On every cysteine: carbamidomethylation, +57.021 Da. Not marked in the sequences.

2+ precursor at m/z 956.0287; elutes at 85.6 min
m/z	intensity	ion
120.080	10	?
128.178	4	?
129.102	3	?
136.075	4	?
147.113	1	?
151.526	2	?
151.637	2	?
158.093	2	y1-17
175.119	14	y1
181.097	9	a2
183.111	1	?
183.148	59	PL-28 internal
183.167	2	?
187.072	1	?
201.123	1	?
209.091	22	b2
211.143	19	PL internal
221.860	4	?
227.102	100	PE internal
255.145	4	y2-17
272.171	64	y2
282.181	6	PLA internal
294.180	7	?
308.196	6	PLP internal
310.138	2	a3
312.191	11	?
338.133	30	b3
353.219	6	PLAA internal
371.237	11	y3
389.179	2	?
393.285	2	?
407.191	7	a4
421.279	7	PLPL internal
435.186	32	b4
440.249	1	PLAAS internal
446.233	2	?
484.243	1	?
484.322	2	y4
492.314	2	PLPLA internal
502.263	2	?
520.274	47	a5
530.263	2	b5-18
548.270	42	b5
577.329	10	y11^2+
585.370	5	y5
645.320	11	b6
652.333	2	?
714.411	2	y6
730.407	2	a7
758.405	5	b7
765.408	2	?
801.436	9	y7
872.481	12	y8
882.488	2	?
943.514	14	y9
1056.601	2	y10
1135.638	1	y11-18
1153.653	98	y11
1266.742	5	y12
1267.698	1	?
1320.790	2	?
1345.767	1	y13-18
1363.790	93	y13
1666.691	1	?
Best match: (-17.03)-QPEPLPLPLAASETLVPR (confidence 99%)
Mods: cyclisation to pyroglutamate on the N-terminus | Formula: C88H143N21O26 | Theoretical neutral mass: 1910.0513 Da | Precursor mass error: -4.4 ppm | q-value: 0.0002

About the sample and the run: Taxonomy: Mus musculus. Recorded for this sample: material: male germ cells; fraction: fraction 3. Protease for the digest: trypsin. Data were collected with HCD fragmentation on Q Exactive HF.